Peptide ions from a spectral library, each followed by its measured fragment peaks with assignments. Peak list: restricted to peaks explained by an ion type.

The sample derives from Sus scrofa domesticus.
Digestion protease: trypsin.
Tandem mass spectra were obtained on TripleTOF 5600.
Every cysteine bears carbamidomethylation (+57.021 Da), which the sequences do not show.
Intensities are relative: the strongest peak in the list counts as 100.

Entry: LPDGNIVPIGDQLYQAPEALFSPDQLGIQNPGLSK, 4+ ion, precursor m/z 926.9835
2011.058 13 (y19)
1453.764 22 (y14)
1366.725 29 (y13)
1332.708 26 (b13)
1269.657 9 (y12)
1219.628 43 (b12)
1137.620 8 (y11-17)
1091.581 15 (b11)
1026.596 22 (y10)
976.536 11 (b10)
919.519 23 (b9)
913.506 85 (y9)
856.483 9 (y8)
743.400 21 (y7)
726.382 16 (y7-17)
709.388 100 (b7)
692.362 19 (b7-17)
681.389 17 (a7)
645.322 10 (int PEALFS)
624.331 20 (int PIGDQL)
615.338 21 (y6)
610.318 28 (b6)
597.327 11 (y6-18)
596.304 21 (int PDGNIV)
593.286 9 (b6-17)
582.325 18 (a6)
501.306 63 (y5)
497.230 28 (b5)
480.214 11 (b5-17)
454.230 10 (int PDQL)
384.149 17 (int PDGN)
383.193 20 (b4)
369.177 9 (int APEA)
341.144 15 (int PDQ)
298.141 36 (int APE)
234.143 10 (y2)
227.101 15 (int PE)
155.082 8 (int PG)
136.077 16 (imm Y)
120.081 8 (imm F)
Certainty: confident, 99%